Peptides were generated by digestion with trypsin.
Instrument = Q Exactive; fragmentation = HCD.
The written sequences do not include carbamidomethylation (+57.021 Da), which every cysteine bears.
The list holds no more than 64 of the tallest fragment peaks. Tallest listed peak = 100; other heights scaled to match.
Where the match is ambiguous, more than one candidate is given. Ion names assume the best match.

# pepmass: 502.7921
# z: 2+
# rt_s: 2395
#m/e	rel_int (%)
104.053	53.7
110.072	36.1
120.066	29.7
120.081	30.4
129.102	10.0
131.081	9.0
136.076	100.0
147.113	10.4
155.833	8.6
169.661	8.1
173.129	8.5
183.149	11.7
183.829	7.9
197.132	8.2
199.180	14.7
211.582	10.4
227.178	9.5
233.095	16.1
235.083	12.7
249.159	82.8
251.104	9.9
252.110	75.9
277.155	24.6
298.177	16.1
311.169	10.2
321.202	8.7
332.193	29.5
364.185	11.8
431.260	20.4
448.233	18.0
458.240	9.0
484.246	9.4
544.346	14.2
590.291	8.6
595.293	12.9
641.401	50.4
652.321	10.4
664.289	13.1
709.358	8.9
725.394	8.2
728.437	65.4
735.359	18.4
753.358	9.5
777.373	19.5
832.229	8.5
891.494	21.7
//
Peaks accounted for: y1+ +K = 147.11, y3+ +GQ = 332.19, y4+ +V = 431.26, y5+ +L = 544.35, y6+ +P = 641.40, y6++ = 321.20, y7+ +S = 728.44, y8+ +Y = 891.49, b2+ +LY = 277.16, b3+ +S = 364.19, y1-H2O+ = 129.10, a2+ = 249.16, int YS = 251.10, int SPL = 298.18, imm Y = 136.08
Best match: LYSPLVGQK
Estimated confidence: near certain, 99%
Molecular formula: C47H77N11O13 | Precursor error: -0.6 ppm | Share of listed intensity explained: 48% | Bond coverage: 7 of 8 | Precursor neutral mass: 1003.570 Da | Residues whose order the peaks leave open: G7-Q8